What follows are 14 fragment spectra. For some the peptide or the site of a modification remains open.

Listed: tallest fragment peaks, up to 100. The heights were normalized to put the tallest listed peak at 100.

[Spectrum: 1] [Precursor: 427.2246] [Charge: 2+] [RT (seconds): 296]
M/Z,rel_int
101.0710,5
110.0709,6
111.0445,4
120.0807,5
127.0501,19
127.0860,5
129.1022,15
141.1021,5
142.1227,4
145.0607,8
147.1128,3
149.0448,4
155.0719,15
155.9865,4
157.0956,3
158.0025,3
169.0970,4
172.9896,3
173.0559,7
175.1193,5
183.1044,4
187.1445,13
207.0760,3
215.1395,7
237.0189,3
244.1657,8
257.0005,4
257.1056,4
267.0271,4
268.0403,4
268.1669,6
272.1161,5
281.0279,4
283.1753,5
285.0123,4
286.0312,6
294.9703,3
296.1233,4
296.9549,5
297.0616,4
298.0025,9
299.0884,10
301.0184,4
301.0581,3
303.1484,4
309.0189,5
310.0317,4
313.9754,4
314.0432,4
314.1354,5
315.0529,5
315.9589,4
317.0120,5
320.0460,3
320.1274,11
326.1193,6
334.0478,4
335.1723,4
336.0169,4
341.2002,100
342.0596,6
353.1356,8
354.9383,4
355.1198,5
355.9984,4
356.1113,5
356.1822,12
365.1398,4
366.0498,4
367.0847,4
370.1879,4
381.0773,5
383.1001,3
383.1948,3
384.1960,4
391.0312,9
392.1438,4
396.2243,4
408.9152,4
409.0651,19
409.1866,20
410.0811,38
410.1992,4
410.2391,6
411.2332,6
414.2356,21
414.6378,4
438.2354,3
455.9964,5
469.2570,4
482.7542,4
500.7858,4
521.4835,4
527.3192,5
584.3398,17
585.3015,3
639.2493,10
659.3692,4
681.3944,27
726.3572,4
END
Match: GDPGLP[Oxidation]GPK 0.75
What each peak is:
  341.2002 y7 2+
  681.3944 y7
  414.2356 y4
  584.3398 y6
  129.1022 y1-H2O
  244.1657 y2
  145.0607 a2
  173.0559 b2
  268.1669 internal-PGL
  283.1753 y3-H2O
  527.3192 y5
  396.2243 y4-H2O
  147.1128 y1
  438.2354 internal-PGLP[Oxidation]G
  383.1948 internal-DPGL

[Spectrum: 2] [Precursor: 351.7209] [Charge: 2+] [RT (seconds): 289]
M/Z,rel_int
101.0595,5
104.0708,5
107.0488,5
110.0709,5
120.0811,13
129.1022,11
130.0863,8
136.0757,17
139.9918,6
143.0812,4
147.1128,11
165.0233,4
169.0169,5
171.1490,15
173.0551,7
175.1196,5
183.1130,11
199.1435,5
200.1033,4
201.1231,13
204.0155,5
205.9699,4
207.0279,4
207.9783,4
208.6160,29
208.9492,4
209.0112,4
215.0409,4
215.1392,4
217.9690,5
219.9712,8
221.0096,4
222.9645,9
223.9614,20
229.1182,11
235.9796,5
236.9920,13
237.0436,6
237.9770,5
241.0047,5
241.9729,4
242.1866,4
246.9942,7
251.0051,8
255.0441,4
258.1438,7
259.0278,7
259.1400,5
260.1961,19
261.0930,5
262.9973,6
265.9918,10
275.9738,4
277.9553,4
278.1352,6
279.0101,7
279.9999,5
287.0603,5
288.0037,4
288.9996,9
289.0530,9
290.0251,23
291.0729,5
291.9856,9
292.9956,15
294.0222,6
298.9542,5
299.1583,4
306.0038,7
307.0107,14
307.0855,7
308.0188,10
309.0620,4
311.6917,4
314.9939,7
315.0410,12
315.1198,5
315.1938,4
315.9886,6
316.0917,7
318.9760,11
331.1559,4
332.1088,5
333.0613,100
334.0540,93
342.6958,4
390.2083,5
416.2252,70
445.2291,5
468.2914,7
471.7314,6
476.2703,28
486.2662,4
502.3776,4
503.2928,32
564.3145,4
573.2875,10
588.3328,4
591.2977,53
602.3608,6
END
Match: VVLASGR picked at isotope +1 0.55
What each peak is:
  503.2928 y5
  171.1490 a2
  602.3608 y6
  175.1196 y1
  199.1435 b2
  390.2083 y4
  486.2662 y5-NH3

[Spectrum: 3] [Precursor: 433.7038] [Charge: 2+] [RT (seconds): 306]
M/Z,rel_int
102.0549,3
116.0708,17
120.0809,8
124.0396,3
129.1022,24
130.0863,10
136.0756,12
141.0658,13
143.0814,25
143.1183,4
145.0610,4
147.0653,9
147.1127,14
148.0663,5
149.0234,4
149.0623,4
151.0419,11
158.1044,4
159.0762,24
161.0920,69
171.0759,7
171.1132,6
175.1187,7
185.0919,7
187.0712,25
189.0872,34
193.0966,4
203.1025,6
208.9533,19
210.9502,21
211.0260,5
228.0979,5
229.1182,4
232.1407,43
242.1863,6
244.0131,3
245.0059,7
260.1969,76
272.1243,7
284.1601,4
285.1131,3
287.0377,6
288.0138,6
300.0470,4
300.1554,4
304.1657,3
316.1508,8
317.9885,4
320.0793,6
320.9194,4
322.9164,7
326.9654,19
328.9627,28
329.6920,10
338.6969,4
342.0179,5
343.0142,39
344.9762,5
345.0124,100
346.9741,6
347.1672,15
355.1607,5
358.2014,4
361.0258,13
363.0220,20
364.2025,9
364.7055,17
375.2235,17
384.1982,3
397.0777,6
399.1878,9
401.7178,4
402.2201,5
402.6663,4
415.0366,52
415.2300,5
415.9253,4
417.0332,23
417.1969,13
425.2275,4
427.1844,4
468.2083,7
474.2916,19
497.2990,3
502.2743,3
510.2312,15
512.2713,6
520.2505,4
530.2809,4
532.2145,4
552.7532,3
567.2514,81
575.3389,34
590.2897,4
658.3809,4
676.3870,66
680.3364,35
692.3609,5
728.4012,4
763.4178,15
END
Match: GEIGYN[Deamidated]GR 0.99
Elemental formula: C36H55N11O14 | Calculated mass: 865.3930 Da | Matched intensity: 19% | Residues the ladder does not order: G1-E2
What each peak is:
  567.2514 y5
  232.1407 y2
  680.3364 y6
  187.0712 b2
  159.0762 a2
  347.1672 y3
  510.2312 y4
  136.0756 imm. Y
  175.1187 y1
  300.1554 b3
  102.0549 imm. E

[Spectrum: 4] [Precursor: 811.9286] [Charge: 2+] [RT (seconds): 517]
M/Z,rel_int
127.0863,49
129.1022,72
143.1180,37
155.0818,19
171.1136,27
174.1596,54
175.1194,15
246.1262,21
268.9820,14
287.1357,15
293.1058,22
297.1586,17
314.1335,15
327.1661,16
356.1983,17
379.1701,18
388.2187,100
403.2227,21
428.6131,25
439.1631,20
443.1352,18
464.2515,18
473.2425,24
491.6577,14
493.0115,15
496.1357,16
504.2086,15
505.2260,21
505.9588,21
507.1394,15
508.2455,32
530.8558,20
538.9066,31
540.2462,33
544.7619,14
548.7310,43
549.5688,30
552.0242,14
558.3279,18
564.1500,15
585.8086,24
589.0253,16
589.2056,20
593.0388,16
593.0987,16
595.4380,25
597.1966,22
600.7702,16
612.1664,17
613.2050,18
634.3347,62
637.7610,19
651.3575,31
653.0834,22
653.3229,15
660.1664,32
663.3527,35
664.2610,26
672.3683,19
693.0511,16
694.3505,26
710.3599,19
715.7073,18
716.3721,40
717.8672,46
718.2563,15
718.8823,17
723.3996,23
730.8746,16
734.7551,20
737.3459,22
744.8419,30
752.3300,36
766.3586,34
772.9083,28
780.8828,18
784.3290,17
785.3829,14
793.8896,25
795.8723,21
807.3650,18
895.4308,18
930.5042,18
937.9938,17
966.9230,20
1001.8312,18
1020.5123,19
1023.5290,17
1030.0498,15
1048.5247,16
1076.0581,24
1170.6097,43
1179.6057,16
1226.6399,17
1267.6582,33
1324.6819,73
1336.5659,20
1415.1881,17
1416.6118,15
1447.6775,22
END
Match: GLQGPP[Oxidation]GASGLNGIP[Oxidation]GAK 0.35
What each peak is:
  388.2187 y4
  1324.6819 y15
  129.1022 y1-H2O
  634.3347 y14 2+
  717.8672 y16-H2O 2+
  1170.6097 y13
  143.1180 a2
  1267.6582 y14
  171.1136 b2
  694.3505 b8
  585.8086 y13 2+
  672.3683 y7
  558.3279 y6

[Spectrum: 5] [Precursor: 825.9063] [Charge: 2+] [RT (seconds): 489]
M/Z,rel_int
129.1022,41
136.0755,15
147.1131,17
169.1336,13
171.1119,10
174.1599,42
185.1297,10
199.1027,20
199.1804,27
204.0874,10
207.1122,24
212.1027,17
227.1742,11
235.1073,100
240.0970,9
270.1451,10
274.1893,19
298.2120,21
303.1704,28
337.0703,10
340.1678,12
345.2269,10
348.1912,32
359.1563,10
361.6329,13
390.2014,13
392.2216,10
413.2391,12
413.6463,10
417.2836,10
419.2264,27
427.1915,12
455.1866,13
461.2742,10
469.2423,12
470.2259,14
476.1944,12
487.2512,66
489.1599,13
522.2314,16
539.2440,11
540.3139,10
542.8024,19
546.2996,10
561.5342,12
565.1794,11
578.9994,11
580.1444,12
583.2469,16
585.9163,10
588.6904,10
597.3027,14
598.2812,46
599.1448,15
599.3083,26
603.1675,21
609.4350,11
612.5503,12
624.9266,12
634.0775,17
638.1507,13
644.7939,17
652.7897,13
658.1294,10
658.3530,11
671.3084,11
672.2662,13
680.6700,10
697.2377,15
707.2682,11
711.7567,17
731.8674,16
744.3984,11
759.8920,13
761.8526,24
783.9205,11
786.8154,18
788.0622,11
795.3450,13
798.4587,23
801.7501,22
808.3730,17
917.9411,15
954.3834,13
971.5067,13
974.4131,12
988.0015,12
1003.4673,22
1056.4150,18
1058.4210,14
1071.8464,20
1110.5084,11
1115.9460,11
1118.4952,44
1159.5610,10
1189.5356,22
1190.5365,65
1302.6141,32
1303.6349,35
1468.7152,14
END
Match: YAILADSATEQPNEK picked at isotope +1 0.99
Elemental formula: C71H112N18O27 | Calculated mass: 1648.7944 Da | Matched intensity: 36% | Residues the ladder does not order: Y1-A2, S7-Q11, N13-E14
What each peak is:
  235.1073 b2
  487.2512 y4
  1190.5365 y11 M+1
  598.2812 y5-NH3
  1118.4952 y10
  129.1022 y1-H2O
  348.1912 b3
  1302.6141 y12
  207.1122 a2
  1003.4673 y9
  1189.5356 y11
  298.2120 internal-AIL
  147.1131 y1
  136.0755 imm. Y
  597.3027 y5-H2O
  1468.7152 y14-H2O
  470.2259 y4-NH3
  390.2014 y3
  469.2423 y4-H2O
  413.2391 internal-ILAD
  461.2742 b4
  359.1563 internal-TEQ

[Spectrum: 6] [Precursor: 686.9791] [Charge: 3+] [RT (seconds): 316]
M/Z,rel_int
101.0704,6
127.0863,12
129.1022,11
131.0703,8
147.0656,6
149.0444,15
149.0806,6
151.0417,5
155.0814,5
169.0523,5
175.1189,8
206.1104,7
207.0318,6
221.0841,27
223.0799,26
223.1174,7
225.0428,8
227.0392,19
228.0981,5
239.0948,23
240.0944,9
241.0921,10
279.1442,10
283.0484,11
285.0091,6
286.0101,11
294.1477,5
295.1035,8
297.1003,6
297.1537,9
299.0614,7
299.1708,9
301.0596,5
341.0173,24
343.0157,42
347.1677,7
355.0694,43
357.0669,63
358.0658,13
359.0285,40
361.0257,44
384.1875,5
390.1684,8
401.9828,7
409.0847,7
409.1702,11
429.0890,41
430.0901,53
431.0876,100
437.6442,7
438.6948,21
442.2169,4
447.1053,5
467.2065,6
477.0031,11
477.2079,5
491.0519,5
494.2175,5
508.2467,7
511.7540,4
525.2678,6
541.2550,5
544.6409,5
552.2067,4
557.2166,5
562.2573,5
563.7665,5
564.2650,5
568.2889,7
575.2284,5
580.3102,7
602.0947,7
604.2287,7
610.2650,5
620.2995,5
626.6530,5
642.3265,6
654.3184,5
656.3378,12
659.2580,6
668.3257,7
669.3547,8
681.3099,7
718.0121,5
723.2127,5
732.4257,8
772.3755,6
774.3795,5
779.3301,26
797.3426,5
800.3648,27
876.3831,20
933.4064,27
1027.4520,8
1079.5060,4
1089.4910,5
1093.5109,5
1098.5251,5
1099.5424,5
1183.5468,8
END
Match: GNRGETGQP[Oxidation]GGVGPP[Oxidation]GFDGDR 0.40
What each peak is:
  933.4064 y9
  800.3648 b8
  779.3301 y7
  438.6948 y8 2+
  876.3831 y8
  1027.4520 b11
  390.1684 y7 2+
  1183.5468 b13
  175.1189 y1
  347.1677 y3
  681.3099 p-NH3 3+
  101.0704 imm. Q
  467.2065 y9 2+
  564.2650 b12 2+ M+1
  563.7665 b12 2+
  477.2079 b10-NH3 2+
  1089.4910 y11

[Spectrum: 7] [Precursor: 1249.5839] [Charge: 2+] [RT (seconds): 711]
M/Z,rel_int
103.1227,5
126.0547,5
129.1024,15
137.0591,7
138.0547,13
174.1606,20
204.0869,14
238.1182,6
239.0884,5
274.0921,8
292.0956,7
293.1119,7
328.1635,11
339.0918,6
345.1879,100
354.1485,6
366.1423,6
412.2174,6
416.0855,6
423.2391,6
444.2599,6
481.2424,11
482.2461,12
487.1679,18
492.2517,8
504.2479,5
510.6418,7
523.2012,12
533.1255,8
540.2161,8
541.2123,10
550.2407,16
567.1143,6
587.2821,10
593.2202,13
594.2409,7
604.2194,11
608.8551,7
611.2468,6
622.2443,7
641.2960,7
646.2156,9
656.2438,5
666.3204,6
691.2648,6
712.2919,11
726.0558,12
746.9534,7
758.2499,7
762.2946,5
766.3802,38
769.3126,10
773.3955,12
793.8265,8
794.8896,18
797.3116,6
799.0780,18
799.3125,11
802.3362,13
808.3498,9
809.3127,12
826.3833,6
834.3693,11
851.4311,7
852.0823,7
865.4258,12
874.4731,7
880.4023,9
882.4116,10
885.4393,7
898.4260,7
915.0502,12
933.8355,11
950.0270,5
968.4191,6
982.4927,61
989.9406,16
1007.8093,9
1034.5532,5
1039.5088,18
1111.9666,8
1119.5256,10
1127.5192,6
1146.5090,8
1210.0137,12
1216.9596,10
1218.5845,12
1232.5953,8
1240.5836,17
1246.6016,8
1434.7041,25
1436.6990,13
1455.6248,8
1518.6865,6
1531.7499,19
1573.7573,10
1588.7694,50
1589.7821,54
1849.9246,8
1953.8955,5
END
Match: GEAGDYGFIGPP[Oxidation]GPQGPP[Oxidation]GEAGLP[Oxidation]GR 0.35
What each peak is:
  345.1879 y3
  982.4927 y10
  1589.7821 y17 M+1
  1588.7694 y17
  766.3802 y16 2+
  1434.7041 y15
  1531.7499 y16
  794.8896 y17 2+
  1039.5088 y11
  1240.5836 p-H2O 2+
  593.2202 b6
  328.1635 y3-NH3
  481.2424 internal-YGFI
  769.3126 a8
  885.4393 y9
  851.4311 y18 2+
  797.3116 b8

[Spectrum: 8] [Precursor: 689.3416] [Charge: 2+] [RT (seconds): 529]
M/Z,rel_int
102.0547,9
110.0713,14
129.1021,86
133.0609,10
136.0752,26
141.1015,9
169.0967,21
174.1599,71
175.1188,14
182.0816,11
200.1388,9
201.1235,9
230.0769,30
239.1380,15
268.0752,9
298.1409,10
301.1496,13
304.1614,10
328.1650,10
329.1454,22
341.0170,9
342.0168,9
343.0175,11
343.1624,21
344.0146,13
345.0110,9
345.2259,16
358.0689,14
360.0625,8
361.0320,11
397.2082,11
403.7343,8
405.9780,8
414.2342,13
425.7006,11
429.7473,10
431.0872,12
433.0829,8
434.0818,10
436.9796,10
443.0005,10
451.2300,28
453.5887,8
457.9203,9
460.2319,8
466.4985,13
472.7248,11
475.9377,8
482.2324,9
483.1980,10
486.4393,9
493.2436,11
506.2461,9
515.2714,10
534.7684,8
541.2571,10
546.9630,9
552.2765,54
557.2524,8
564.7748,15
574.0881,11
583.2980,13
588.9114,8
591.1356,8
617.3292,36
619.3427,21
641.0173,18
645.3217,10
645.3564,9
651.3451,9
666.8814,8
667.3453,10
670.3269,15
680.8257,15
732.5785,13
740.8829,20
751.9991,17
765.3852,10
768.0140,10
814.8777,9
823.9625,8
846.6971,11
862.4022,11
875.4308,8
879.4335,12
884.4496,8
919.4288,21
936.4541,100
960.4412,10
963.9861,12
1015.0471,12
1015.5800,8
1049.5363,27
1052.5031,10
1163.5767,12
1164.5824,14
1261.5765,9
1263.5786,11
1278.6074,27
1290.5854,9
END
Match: VN[Deamidated]NLGNNVTFER 0.85; VNN[Deamidated]LGNNVTFER 0.10
Elemental formula: C58H92N18O21 | Calculated mass: 1376.6684 Da | Matched intensity: 29% | Residues the ladder does not order: none
What each peak is, taking the likeliest candidate:
  936.4541 y8
  552.2765 y4
  451.2300 y3
  1049.5363 y9
  1278.6074 y11
  329.1454 b3
  343.1624 internal-N[Deamidated]NL
  919.4288 y8-NH3
  680.8257 p-NH3 2+
  175.1188 y1
  1164.5824 y10 M+1
  301.1496 a3
  1163.5767 y10
  879.4335 y7
  862.4022 y7-NH3
  765.3852 y6
  304.1614 y2
  1261.5765 y11-NH3
  651.3451 y5
  102.0547 imm. E

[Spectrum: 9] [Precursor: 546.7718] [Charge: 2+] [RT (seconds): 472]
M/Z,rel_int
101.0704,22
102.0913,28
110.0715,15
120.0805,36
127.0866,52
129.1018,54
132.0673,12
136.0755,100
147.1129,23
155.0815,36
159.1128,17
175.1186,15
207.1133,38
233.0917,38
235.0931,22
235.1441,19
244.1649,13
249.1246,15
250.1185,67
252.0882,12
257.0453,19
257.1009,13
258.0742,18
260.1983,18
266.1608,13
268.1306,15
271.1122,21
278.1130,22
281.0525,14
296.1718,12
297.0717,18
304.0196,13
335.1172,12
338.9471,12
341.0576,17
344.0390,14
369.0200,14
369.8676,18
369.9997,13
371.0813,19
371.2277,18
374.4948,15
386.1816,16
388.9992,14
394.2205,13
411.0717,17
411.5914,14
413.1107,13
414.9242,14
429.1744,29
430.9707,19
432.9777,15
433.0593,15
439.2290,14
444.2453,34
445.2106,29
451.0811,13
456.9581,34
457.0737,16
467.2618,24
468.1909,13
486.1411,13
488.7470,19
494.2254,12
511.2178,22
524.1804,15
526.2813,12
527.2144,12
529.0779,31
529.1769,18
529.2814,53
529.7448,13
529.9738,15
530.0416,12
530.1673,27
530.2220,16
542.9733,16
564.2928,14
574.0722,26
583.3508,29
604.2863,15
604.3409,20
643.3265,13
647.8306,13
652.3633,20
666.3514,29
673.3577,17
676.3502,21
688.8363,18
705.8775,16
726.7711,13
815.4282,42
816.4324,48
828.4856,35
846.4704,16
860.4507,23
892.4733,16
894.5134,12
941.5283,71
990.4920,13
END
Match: NYYTYQLK 0.35
What each peak is:
  136.0755 imm. Y
  250.1185 a2
  129.1018 y1-H2O
  815.4282 y6
  147.1129 y1
  278.1130 b2
  101.0704 imm. Q
  652.3633 y5
  371.2277 y3-NH3
  260.1983 y2

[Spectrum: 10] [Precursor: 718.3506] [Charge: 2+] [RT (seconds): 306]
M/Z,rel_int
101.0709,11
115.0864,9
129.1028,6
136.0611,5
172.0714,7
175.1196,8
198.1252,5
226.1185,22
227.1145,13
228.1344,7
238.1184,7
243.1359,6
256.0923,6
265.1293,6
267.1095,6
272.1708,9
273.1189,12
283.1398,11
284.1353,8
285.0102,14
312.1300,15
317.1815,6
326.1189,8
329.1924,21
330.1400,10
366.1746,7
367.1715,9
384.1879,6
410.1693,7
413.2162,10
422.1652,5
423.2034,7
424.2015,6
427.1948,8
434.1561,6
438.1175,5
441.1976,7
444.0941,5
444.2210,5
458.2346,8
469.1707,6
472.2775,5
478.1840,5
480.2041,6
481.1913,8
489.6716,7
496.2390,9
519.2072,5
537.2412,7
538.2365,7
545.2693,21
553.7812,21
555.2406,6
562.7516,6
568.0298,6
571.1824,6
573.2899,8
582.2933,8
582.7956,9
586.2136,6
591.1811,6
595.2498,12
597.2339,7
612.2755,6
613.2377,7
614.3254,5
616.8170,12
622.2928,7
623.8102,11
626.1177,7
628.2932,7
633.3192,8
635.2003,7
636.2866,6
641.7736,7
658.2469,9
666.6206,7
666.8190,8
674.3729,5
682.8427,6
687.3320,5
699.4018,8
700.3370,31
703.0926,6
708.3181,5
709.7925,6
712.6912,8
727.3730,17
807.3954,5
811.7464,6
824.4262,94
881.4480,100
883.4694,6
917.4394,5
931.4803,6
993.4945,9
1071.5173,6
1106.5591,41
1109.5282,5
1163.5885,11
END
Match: GNTGPQGPP[Oxidation]GVEGPR 0.75
What each peak is:
  881.4480 y9
  824.4262 y8
  1106.5591 y11
  226.1185 internal-PQ
  553.7812 y11 2+
  329.1924 y3
  545.2693 y11-NH3 2+
  727.3730 y7
  312.1300 b4-H2O
  595.2498 b7-NH3
  273.1189 b3
  1163.5885 y12
  283.1398 internal-GPQ
  101.0709 imm. Q
  623.8102 y13-H2O 2+
  330.1400 b4
  496.2390 internal-PP[Oxidation]GVE
  582.7956 y12 2+ M+1
  272.1708 y2
  458.2346 y4
  427.1948 b5
  175.1196 y1
  573.2899 y12-H2O 2+
  582.2933 y12 2+
  410.1693 b5-NH3
  172.0714 b2
  537.2412 b6-H2O
  612.2755 b7
  384.1879 internal-TGPQ
  256.0923 b3-NH3
  614.3254 y6
  198.1252 internal-PQ-CO
  807.3954 y8-NH3

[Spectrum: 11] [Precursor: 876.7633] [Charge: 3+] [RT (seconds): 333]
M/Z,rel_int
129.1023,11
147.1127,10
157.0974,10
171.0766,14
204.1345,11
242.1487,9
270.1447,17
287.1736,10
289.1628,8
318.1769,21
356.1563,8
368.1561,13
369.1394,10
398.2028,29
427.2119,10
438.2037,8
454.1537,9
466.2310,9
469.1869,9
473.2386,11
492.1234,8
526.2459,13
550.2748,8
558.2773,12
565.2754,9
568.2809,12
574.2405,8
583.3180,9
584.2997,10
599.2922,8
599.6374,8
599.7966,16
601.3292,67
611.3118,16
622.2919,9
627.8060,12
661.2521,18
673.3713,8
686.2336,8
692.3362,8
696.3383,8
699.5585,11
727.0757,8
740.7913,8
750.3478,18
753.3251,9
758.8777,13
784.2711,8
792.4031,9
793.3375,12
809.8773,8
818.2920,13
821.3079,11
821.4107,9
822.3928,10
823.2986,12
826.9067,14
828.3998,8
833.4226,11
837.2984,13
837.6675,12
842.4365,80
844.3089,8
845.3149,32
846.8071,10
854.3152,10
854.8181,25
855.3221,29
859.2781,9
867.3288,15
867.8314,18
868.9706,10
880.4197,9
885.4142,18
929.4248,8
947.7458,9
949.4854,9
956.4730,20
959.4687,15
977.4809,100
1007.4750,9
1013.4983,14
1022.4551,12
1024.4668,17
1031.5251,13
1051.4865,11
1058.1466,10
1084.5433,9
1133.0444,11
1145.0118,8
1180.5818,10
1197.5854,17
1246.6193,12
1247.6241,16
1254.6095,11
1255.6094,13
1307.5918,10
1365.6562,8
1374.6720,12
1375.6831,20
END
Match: GSP[Oxidation]GLHGQAGVP[Oxidation]GVQGP[Oxidation]AGNP[Oxidation]GAP[Oxidation]GINGK 0.70
What each peak is:
  977.4809 b11
  842.4365 y9
  601.3292 y6
  398.2028 internal-P[Oxidation]GVQ
  318.1769 y3
  956.4730 y10
  885.4142 b20-NH3 2+
  750.3478 b8
  270.1447 internal-GVP[Oxidation]
  1197.5854 y13
  1247.6241 b14 M+1
  959.4687 b11-H2O
  1013.4983 y11
  1255.6094 y14 M+1
  627.8060 y14 2+
  1246.6193 b14
  1374.6720 b15
  1254.6095 y14
  129.1023 y1-H2O
  204.1345 y2
  584.2997 y6-NH3
  147.1127 y1
  622.2919 b7
  565.2754 b6
  949.4854 a11
  1084.5433 y12
  828.3998 b19-NH3 2+
  1365.6562 y15-NH3
  599.2922 y13 2+
  356.1563 internal-P[Oxidation]AGN

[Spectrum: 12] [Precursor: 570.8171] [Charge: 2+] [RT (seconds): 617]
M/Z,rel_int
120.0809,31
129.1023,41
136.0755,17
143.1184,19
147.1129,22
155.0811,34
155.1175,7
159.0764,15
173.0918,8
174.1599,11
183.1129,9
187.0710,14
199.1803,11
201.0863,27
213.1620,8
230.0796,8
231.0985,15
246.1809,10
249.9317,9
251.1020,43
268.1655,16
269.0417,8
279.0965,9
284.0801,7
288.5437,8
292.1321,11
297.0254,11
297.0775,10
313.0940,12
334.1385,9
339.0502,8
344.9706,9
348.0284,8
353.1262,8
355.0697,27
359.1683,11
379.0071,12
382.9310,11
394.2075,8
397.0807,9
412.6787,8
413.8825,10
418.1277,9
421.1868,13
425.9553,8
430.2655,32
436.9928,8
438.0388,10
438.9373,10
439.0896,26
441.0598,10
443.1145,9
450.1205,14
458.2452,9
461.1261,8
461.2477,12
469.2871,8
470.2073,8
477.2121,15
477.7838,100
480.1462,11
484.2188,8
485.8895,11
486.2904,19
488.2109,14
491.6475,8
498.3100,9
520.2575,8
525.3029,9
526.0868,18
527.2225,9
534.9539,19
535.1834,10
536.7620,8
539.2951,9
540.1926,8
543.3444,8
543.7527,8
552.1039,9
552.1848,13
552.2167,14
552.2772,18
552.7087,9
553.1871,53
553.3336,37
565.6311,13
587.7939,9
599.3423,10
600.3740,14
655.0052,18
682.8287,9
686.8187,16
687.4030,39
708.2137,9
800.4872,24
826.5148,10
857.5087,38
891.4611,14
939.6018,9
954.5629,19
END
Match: GEPGLSGLP[Oxidation]GLK 0.70
What each peak is:
  477.7838 y10 2+
  129.1023 y1-H2O
  687.4030 y7
  857.5087 y9
  430.2655 y4
  800.4872 y8
  147.1129 y1
  954.5629 y10
  268.1655 internal-PGL
  159.0764 a2
  187.0710 b2
  600.3740 y6
  525.3029 internal-PGLSGL
  543.3444 y5

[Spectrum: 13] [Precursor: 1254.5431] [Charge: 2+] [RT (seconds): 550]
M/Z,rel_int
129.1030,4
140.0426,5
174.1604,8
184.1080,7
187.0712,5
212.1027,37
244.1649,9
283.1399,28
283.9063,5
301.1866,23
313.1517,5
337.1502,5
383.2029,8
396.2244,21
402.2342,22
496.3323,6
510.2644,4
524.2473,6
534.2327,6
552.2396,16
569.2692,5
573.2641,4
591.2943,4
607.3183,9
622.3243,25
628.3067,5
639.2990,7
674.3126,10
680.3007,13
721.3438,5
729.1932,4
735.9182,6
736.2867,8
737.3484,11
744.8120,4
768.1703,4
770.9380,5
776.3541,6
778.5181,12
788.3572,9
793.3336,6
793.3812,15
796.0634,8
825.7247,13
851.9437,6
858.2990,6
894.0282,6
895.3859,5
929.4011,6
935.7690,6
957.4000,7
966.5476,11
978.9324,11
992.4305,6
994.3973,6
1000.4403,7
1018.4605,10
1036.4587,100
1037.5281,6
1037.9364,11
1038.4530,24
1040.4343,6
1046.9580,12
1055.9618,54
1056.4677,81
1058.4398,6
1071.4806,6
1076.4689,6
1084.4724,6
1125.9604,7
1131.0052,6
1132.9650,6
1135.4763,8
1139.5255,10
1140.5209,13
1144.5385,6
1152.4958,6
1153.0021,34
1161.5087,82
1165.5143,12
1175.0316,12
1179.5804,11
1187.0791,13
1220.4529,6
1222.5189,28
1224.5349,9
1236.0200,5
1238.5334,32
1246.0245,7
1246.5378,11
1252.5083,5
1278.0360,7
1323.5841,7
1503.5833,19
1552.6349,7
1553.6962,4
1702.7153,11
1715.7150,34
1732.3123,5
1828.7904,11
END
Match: GEPNPGQIYDNTGEP[Oxidation]GEDGYTGPK 0.70
What each peak is:
  1036.4587 y10
  1161.5087 y22 2+
  1056.4677 y20 2+ M+1
  1055.9618 y20 2+
  212.1027 internal-PN
  1715.7150 y16
  1153.0021 y22-NH3 2+
  1222.5189 y12
  283.1399 internal-PGQ
  622.3243 y6
  301.1866 y3
  402.2342 y4
  396.2244 internal-PGQI
  552.2396 b6
  793.3812 b8
  680.3007 b7
  1046.9580 y20-H2O 2+
  1165.5143 y11
  978.9324 y18 2+
  737.3484 y7
  1828.7904 y17
  674.3126 internal-PGQIYD
  1018.4605 y10-H2O
  244.1649 y2
  607.3183 internal-PNPGQI
  184.1080 internal-PN-CO
  1552.6349 y15
  1246.0245 p-NH3 2+
  1323.5841 y13
  1071.4806 b10
  1152.4958 y22-H2O 2+
  776.3541 b8-NH3
  534.2327 b6-H2O
  524.2473 a6
  187.0712 b2
  129.1030 y1-H2O

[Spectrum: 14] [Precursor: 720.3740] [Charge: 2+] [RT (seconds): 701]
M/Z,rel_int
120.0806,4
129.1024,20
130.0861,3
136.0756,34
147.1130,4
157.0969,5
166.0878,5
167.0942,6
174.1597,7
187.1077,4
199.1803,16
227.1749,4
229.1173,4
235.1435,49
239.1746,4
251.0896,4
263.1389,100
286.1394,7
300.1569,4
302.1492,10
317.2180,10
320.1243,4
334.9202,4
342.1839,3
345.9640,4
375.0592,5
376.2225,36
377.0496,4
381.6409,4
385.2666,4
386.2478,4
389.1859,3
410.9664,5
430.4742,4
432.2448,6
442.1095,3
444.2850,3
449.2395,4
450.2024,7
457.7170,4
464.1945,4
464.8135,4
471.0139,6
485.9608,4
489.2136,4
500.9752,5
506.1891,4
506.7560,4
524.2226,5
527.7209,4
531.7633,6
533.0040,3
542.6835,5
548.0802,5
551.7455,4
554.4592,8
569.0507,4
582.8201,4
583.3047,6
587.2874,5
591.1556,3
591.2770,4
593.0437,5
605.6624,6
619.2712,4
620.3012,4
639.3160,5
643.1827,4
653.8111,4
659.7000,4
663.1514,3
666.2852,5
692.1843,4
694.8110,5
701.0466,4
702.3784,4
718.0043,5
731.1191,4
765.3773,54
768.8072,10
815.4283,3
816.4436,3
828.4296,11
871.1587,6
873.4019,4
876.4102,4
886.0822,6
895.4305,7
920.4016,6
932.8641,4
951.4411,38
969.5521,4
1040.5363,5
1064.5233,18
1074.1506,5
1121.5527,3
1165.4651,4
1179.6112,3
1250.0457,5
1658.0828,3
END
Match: VYLIGEP[Oxidation]GYDGIK 0.70
What each peak is:
  263.1389 b2
  765.3773 y7
  235.1435 a2
  951.4411 y9
  376.2225 b3
  136.0756 imm. Y
  129.1024 y1-H2O
  1064.5233 y10
  199.1803 internal-LI-CO
  317.2180 y3
  286.1394 internal-DGI
  432.2448 y4
  876.4102 y8-H2O
  227.1749 internal-LI
  619.2712 internal-P[Oxidation]GYDGI
  300.1569 internal-IGE
  147.1130 y1
  506.1891 internal-P[Oxidation]GYDG
  130.0861 y1-NH3

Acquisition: Species: Drosophila melanogaster. Recorded for this sample: material: cells. Proteins were proteolysed with trypsin. MS/MS on Q Exactive HF, fragmentation by HCD.